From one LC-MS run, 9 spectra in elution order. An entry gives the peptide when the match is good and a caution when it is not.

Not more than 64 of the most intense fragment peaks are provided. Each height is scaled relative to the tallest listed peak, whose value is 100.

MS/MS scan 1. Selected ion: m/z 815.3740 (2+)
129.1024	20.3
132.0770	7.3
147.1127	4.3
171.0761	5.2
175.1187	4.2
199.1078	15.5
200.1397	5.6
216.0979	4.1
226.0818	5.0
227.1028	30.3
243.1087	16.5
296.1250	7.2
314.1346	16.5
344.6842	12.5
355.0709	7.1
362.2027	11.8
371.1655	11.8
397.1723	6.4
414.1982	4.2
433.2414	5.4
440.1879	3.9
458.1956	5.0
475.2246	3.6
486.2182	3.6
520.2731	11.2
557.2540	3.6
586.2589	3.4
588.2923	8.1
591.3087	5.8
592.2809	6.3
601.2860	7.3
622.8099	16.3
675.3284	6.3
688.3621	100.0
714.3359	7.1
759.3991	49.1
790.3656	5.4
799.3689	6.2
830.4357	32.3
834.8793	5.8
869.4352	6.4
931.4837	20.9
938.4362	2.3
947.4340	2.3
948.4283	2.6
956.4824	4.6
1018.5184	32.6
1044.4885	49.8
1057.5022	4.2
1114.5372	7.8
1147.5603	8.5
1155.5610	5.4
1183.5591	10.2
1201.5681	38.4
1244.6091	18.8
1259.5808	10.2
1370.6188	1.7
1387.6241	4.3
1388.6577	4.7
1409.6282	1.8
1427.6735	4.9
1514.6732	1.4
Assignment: NQQSQPSGQSPQGMR [0.99]
Explained intensity: 18%; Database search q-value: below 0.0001; Observed mass: 1628.733 Da; Order not shown by the fragments: N1-Q2, S7-Q9, P11-M14
Fragment assignments:
mz,ion
175.1187,y1
588.2923,y5
675.3284,y6
947.4340,y9
1044.4885,y10
1259.5808,y12
1387.6241,y13
243.1087,b2
371.1655,b3
458.1956,b4
586.2589,b5
1370.6188,y13-NH3
226.0818,b2-NH3
440.1879,b4-H2O
Probably mixed in: KAKGPEEESTGSPESTAAPASASQK/3 at m/z 815.73, with y1 147.1127, b2 200.1397, y3 362.2027, y4 433.2414, y5 520.2731, y6 591.3087, y7 688.3621, y8 759.3991, y9 830.4357, b8 869.4352, y10 931.4837, y11 1018.5184, b11 1114.5372, y12 1147.5603, b12 1201.5681, y13 1244.6091, y15 1388.6577, b14 1427.6735

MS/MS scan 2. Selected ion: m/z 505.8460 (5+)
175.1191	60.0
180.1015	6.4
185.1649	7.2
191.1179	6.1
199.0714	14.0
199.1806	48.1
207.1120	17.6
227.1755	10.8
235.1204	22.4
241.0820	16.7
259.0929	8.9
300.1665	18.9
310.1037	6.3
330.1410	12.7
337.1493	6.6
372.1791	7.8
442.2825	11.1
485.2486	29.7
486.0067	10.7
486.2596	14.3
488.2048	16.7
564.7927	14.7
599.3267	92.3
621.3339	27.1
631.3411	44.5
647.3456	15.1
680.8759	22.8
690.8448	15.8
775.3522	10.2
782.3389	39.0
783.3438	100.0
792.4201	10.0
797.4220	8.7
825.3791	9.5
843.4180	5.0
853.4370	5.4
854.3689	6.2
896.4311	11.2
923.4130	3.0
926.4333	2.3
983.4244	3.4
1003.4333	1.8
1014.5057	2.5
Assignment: [Gln->pyro-Glu]-QSEEEPHHLEEVENKKPGGNVR [0.60]; or something unlisted [0.40]
Observed mass: 2524.194 Da
Fragment assignments:
mz,ion
175.1191,y1
599.3267,y6
300.1665,y6^2
647.3456,y17^3
199.0714,b2
485.2486,y5-NH3
310.1037,b3-H2O
372.1791,int(PHH)

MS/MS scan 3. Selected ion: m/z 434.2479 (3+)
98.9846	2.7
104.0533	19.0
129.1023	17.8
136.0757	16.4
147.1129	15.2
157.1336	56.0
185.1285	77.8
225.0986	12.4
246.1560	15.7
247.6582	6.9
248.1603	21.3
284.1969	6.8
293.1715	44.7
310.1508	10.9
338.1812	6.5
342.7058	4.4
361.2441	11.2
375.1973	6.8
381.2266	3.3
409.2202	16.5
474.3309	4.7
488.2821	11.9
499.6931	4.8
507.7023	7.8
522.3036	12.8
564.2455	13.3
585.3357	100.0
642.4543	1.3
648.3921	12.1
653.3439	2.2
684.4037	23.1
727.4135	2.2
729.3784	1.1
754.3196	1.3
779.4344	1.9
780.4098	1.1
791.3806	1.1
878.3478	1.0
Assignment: ATHVIMSSLITK [0.99]
Explained intensity: 27%; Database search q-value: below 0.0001; Observed mass: 1299.722 Da; Order not shown by the fragments: A1-H3
Fragment assignments:
mz,ion
147.1129,y1
248.1603,y2
361.2441,y3
474.3309,y4
648.3921,y6
779.4344,y7
310.1508,b3
409.2202,b4
522.3036,b5
653.3439,b6
129.1023,y1-H2O
381.2266,a4
338.1812,int(THV)
104.0533,immonium M
Probably mixed in: AIVPLEAR/2 at m/z 434.77, with b2 185.1285, y2 246.1560, b3 284.1969, y3 375.1973, y4 488.2821, y5 585.3357, y6 684.4037

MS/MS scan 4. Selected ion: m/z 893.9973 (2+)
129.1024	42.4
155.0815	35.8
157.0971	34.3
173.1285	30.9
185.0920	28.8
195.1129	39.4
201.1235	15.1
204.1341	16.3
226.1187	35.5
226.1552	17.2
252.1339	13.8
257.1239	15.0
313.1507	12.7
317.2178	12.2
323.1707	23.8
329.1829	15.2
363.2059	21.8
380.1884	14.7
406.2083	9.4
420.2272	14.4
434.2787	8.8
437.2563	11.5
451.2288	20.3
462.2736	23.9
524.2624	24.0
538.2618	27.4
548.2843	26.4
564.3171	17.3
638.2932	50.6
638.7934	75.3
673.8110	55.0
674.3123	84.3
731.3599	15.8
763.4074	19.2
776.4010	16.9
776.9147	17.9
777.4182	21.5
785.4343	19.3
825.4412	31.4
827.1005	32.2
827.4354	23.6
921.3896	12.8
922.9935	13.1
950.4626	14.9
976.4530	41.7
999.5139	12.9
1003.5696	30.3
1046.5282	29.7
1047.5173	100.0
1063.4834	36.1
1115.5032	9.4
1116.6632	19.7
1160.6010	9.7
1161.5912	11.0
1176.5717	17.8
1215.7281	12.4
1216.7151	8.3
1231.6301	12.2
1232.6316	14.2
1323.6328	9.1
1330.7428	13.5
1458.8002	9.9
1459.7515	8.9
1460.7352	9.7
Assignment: SIQQDVLGTRFPQLGK [0.90]
Explained intensity: 16%; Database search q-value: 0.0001; Observed mass: 1785.980 Da; Order not shown by the fragments: S1-I2, G8-Q13, G15-K16
Fragment assignments:
mz,ion
204.1341,y2
317.2178,y3
1003.5696,y9
1116.6632,y10
1215.7281,y11
1330.7428,y12
1458.8002,y13
201.1235,b2
329.1829,b3
129.1024,y1-H2O
785.4343,y14-NH3^2
173.1285,a2
Probably mixed in: FASGTFLSPSASVQECR/2 at m/z 893.93, with y9 976.4530, y10 1063.4834, y11 1176.5717, y12 1323.6328

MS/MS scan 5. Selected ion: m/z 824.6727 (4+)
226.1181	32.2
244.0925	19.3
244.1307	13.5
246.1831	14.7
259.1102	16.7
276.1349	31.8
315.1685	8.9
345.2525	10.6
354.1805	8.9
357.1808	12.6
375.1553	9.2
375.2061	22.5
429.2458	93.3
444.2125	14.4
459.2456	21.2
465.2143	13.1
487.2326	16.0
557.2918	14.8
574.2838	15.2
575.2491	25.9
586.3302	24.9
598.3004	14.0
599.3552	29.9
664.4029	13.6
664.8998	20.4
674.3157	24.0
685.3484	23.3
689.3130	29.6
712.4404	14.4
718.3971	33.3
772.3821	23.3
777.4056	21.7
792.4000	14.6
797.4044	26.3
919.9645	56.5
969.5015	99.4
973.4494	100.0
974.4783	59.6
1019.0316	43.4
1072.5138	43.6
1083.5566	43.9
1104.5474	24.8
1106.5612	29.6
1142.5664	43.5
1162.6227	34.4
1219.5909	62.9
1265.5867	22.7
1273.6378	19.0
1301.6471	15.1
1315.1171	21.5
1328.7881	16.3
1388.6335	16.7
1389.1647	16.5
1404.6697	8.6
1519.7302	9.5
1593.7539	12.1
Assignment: TVNELQSLSSAEVVVPRDQTPDENDQVVVK [0.90]
Explained intensity: 26%; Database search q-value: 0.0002; Observed mass: 3294.662 Da; Order not shown by the fragments: T1-N3, L8-A11, V15-T20, P21-V27, V29-K30
Fragment assignments:
mz,ion
246.1831,y2
345.2525,y3
1142.5664,y10
919.9645,y16^2
969.5015,y17^2
1019.0316,y18^2
1083.5566,y19^2
315.1685,b3
444.2125,b4
557.2918,b5
685.3484,b6
772.3821,b7

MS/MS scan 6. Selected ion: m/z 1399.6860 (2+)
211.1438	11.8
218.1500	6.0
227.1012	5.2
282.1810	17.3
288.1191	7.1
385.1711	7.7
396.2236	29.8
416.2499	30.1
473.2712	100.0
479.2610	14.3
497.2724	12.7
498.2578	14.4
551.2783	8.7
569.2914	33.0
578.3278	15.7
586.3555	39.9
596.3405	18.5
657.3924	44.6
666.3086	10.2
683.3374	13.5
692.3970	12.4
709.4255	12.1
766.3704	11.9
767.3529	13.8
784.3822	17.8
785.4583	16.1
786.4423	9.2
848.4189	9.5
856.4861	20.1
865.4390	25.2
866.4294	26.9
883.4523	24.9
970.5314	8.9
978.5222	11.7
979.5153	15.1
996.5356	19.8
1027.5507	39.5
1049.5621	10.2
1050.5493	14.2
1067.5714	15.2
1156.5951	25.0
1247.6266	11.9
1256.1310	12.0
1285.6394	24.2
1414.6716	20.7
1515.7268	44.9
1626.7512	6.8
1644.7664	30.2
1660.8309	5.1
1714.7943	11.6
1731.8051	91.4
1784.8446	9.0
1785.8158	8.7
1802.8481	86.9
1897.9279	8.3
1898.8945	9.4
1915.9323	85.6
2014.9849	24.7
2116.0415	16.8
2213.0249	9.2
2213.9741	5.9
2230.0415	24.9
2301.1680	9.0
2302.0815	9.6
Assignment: SAEPLANTVLASETEEEGNAQALGPTAK [0.99]
Explained intensity: 89%; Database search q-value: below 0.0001; Observed mass: 2797.357 Da; Order not shown by the fragments: S1-E3, P25-T26, A27-K28
Fragment assignments:
mz,ion
218.1500,y2
416.2499,y4
473.2712,y5
586.3555,y6
657.3924,y7
785.4583,y8
856.4861,y9
970.5314,y10
1027.5507,y11
1156.5951,y12
1285.6394,y13
1414.6716,y14
1515.7268,y15
1644.7664,y16
1731.8051,y17
1802.8481,y18
1915.9323,y19
2014.9849,y20
2116.0415,y21
1256.1310,y25^2
288.1191,b3
385.1711,b4
498.2578,b5
569.2914,b6
683.3374,b7
784.3822,b8
883.4523,b9
996.5356,b10
1067.5714,b11
2213.0249,b22
1626.7512,y16-H2O
1785.8158,y18-NH3
1897.9279,y19-H2O
1898.8945,y19-NH3
1247.6266,y25-NH3^2
551.2783,b6-H2O
666.3086,b7-NH3
766.3704,b8-H2O
767.3529,b8-NH3
865.4390,b9-H2O
866.4294,b9-NH3
978.5222,b10-H2O
979.5153,b10-NH3
1049.5621,b11-H2O
1050.5493,b11-NH3
211.1438,int(PL)
227.1012,int(EP)
282.1810,int(PLA)
396.2236,int(PLAN)
497.2724,int(PLANT)
596.3405,int(PLANTV)

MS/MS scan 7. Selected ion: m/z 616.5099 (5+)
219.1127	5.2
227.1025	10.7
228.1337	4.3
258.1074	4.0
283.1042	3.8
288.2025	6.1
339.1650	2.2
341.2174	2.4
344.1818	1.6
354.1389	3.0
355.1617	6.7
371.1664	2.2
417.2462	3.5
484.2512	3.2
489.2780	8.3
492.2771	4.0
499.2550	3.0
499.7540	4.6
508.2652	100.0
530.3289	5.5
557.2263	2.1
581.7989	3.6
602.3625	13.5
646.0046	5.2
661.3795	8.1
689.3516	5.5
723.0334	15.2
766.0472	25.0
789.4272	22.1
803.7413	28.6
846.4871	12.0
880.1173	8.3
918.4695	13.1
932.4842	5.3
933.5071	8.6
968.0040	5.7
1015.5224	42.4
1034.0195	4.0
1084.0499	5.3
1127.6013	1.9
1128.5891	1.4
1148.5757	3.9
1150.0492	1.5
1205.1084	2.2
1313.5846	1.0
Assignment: GEAGQNLLETMAHDRLSQSGHMLLNLSR [0.90]
Explained intensity: 35%; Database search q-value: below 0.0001; Observed mass: 3077.513 Da; Order not shown by the fragments: G1-A3, G4-N6, H13-Q18, S19-G20, M22-L23, N25-R28
Fragment assignments:
mz,ion
489.2780,y4
602.3625,y5
846.4871,y7
492.2771,y8^2
1127.6013,y10
932.4842,y16^2
968.0040,y17^2
689.3516,y18^3
1084.0499,y19^2
723.0334,y19^3
1148.5757,y20^2
766.0472,y20^3
1205.1084,y21^2
803.7413,y21^3
258.1074,b3
557.2263,b6
341.2174,int(NLL)
344.1818,int(LET)
371.1664,int(AGQN)
Probably mixed in: AFPEQMLELR/2 at m/z 617.32, with b2 219.1127, y2 288.2025, y3 417.2462, y4 530.3289, y6 789.4272, y7 918.4695, y8 1015.5224

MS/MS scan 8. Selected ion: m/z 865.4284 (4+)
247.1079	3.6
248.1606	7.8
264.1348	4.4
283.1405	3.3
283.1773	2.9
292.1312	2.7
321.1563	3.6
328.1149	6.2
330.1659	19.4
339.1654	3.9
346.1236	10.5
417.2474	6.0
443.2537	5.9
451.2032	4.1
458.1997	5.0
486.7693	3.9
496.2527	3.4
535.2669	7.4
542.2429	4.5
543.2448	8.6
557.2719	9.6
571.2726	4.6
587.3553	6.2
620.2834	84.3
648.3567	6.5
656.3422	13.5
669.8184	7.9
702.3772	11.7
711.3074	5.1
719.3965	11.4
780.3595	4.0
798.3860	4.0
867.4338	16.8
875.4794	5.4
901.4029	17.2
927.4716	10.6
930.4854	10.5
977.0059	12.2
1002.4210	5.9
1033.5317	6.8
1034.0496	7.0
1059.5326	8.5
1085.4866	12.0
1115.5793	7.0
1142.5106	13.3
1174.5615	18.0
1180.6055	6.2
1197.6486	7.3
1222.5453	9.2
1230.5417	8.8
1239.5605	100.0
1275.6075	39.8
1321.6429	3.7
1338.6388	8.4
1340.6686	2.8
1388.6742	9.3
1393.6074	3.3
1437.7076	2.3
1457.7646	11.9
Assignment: QYPANQGQDVEYLVTGTHPYPAGPGVALTADTK [0.90]
Explained intensity: 21%; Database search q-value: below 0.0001; Observed mass: 3457.684 Da; Order not shown by the fragments: Q1-Y2, P3-D9, V10-E11, T15-H18, P19-Y20, P21-G23, G25-V26, T29-D31, T32-K33
Fragment assignments:
mz,ion
248.1606,y2
535.2669,y5
648.3567,y6
719.3965,y7
875.4794,y9
486.7693,y10^2
1197.6486,y13
1457.7646,y15
927.4716,y19^2
977.0059,y20^2
1033.5317,y21^2
292.1312,b2
1002.4210,b9
1230.5417,b11
1393.6074,b12
702.3772,y7-NH3
1180.6055,y13-NH3
264.1348,a2
283.1405,int(PAN)
Probably mixed in: SEIISTAPSSWVVPGPSPNEENNGK/3 at m/z 866.09, with b3 330.1659, b4 443.2537, y8 901.4029, y10 1085.4866, y11 1142.5106, y12 1239.5605

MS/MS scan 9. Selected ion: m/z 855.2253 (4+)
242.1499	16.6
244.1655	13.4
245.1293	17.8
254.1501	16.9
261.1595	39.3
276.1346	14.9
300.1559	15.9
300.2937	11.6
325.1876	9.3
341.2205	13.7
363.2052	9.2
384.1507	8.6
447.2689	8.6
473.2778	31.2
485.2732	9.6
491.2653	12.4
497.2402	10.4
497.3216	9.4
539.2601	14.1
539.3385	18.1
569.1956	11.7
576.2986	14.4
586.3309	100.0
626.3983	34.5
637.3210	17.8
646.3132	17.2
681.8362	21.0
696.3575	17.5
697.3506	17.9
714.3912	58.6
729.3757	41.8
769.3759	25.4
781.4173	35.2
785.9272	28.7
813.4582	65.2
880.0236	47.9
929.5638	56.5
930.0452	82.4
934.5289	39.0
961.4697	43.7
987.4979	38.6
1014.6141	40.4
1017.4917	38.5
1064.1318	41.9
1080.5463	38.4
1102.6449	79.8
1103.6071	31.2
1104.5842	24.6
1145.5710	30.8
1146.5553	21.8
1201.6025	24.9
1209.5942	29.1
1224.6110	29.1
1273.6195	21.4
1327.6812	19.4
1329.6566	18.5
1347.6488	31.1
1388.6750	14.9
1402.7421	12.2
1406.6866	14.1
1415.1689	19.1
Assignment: AYKQDDDLDKVVAVVAALTTAKPEHLPLLQR [0.90]
Explained intensity: 24%; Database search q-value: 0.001; Observed mass: 3416.872 Da; Order not shown by the fragments: A1-K3, D5-V11, A13-V14, A16-K22, P23-L26, P27-R31
Fragment assignments:
mz,ion
626.3983,y5
1102.6449,y9
880.0236,y16^2
929.5638,y17^2
1014.6141,y19^2
1064.1318,y20^2
363.2052,b3
491.2653,b4
646.3132,b11^2
1273.6195,b11-H2O
637.3210,b11-H2O^2
242.1499,int(VAA)
341.2205,int(AVVA)

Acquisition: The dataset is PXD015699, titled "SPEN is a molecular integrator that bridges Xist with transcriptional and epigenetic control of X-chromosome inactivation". The biological material was derived from Mus musculus. The study asks how the Xist-binding protein SPEN mediates gene silencing during X-chromosome loss of activity in mouse embryos and embryonic stem cells. Proteomics after GFP-trap pull-down from nuclear extracts was used to identify protein partners of SPEN's SPOC domain. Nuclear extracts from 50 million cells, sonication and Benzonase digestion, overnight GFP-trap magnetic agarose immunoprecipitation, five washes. Experimental condition: material: nuclear extract; extract: GFP-trap immunoprecipitate. Digestion of the proteins employed trypsin. Instrument: Q Exactive HF-X (fragmentation by HCD).